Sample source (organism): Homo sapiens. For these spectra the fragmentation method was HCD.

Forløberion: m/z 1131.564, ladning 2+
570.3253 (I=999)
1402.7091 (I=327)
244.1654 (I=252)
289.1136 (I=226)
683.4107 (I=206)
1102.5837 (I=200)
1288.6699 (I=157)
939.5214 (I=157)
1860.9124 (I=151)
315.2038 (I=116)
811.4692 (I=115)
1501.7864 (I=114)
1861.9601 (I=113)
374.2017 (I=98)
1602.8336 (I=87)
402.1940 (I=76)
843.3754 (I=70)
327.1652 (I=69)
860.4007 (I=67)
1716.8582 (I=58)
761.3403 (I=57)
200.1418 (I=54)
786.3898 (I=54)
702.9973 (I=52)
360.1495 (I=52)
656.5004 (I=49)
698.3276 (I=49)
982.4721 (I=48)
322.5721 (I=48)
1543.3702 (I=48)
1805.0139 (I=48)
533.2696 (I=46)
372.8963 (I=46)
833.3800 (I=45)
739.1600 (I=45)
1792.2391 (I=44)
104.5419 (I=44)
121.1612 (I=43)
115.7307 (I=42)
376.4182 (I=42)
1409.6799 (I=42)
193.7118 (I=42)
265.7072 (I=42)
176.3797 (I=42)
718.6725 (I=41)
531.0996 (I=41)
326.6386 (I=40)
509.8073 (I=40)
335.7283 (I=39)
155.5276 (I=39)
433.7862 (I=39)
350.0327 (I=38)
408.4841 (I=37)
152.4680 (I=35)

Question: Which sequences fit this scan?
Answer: SSNIGSNTVNWYQQLPGTAPK
Chance of being right: 99%
Also possible: none

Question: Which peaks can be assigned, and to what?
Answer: y2 at 244.1654, y3 at 315.2038, y6 at 570.3253, y7 at 683.4107, y8 at 811.4692, y9 at 939.5214, y10 at 1102.5837, y11 at 1288.6699, y12 at 1402.7091, y13 at 1501.7864, y14 at 1602.8336, y15 at 1716.8582, y17 at 1860.9124, b3 at 289.1136, b4 at 402.1940, b8 at 761.3403, b9 at 860.4007, b9-NH3 at 843.3754, a4 at 374.2017, int PGTA at 327.1652, int GSNT at 360.1495, int YQQL at 533.2696